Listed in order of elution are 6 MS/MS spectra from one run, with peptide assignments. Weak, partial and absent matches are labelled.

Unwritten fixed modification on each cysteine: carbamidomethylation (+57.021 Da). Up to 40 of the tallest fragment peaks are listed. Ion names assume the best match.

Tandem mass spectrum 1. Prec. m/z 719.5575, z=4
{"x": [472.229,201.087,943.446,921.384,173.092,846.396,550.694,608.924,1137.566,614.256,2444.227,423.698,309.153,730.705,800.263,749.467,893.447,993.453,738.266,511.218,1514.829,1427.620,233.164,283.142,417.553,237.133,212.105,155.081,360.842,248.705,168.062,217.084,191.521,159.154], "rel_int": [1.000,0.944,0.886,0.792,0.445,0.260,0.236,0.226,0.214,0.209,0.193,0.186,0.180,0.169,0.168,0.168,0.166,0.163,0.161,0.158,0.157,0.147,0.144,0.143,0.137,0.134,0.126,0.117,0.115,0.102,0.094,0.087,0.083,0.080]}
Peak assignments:
846.396 → y8
423.698 → y8^2
943.446 → y9 +P
472.229 → y9^2
800.263 → b7
550.694 → b9^2 +HY
309.153 → y6-18^2
511.218 → int(PPNSD)
Peptide call: HCDADNSHYVCDLDKTPPNSDQTGK at M+1
Posterior probability: 60%
Could also be: something else, probability 40%

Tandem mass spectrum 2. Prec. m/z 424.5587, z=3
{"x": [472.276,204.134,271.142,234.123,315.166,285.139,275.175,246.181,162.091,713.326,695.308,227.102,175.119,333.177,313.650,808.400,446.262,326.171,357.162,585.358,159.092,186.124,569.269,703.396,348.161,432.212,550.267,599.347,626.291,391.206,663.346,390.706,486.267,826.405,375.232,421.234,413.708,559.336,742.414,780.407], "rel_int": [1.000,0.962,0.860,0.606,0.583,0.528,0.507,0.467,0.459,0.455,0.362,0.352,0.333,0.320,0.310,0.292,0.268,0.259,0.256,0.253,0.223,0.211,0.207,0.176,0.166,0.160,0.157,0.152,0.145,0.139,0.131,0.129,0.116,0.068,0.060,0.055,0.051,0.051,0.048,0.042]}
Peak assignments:
204.134 → y2 +GK
333.177 → y3 +E
446.262 → y4 +I
559.336 → y5 +I
703.396 → y7 +GS
432.212 → b3 +[+26.0157]-IYE
569.269 → b4 +H
285.139 → b4^2
626.291 → b5 +G
313.650 → b5^2
713.326 → b6 +S
357.162 → b6^2
826.405 → b7 +I
413.708 → b7^2
186.124 → y2-18
315.166 → y3-18
695.308 → b6-18
348.161 → b6-18^2
808.400 → b7-18
275.175 → a2
Peptide call: [+26.0157]-IYEHGSIIEGK
Posterior probability: 90%
Could also be: none

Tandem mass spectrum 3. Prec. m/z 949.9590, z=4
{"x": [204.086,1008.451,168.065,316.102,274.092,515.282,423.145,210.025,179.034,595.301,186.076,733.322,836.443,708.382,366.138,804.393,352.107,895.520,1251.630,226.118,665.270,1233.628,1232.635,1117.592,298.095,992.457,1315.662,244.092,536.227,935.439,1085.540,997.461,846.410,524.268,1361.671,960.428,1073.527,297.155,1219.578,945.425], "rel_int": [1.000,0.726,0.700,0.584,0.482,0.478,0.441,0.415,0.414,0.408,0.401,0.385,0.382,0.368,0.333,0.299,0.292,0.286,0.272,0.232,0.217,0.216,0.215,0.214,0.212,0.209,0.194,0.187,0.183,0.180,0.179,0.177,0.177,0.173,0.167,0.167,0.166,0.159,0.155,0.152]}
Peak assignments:
1073.527 → y9
1315.662 → y11 +LE
297.155 → b3-18
Peptide call: LSNVNQMEHGETGVVFYLTM[+15.9949]DVLETDCHVVSKK at M+1
Posterior probability: 30%
Could also be: LSNVNQM[+15.9949]EHGETGVVFYLTMDVLETDCHVVSKK at M+1, probability 25%; something else, probability 45%
The peaks do not settle the modification site.

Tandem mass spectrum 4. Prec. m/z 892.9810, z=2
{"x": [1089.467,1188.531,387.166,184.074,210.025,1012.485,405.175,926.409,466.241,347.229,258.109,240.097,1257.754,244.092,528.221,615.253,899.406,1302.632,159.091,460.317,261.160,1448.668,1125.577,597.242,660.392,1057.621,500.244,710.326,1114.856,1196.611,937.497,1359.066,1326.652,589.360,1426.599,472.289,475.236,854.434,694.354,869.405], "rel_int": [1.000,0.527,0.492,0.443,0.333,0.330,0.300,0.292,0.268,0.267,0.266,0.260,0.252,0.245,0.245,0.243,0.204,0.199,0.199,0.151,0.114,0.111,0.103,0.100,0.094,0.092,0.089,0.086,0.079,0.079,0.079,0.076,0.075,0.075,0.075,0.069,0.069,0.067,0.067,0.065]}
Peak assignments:
347.229 → y3 +SLK
460.317 → y4 +L
589.360 → y5 +E
660.392 → y6 +A
1057.621 → y10
1257.754 → y12 +SL
244.092 → b2 +S[+27.9949]Q
528.221 → b4 +FH
615.253 → b5 +S
899.406 → b8 +LGN
1012.485 → b9 +L
1125.577 → b10 +I
1196.611 → b11 +A
597.242 → b5-18
710.326 → b6-18
Peptide call: S[+27.9949]QFHSLGNLIAELSLK
Posterior probability: 45%
Could also be: [+27.9949]-SQFHSLGNLIAELSLK, probability 35%; something else, probability 20%
The peaks do not settle the modification site.

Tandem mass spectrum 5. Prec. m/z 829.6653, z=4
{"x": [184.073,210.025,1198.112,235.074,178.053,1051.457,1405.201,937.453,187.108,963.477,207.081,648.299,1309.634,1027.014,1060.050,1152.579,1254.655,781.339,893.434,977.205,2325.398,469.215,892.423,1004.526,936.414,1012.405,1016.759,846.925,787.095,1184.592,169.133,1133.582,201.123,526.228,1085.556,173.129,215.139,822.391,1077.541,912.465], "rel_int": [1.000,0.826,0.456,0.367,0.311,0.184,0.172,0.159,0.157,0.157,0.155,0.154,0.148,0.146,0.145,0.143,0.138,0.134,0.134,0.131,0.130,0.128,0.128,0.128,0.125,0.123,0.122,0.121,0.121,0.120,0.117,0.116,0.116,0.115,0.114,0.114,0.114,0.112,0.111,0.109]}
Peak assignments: no assignments
Peptide call: not identified

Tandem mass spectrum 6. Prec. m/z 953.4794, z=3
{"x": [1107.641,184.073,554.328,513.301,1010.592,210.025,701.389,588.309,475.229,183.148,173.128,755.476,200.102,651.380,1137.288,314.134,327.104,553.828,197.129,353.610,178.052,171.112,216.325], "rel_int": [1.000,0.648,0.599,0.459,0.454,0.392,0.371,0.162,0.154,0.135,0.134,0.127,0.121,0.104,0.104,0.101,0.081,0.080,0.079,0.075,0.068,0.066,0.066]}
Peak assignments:
475.229 → y4
588.309 → y5 +I
701.389 → y6 +L
1010.592 → y9 +PLV
1107.641 → y10 +P
554.328 → y10^2
171.112 → int(IG)
Peptide call: TGNTIVFGFGGTYECFPPLVLIGNER
Posterior probability: 60%
Could also be: something else, probability 40%

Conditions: The specimen is from Salmo salar. Sample details: material: blood plasma. The digestion used trypsin. Acquisition was done on Q Exactive.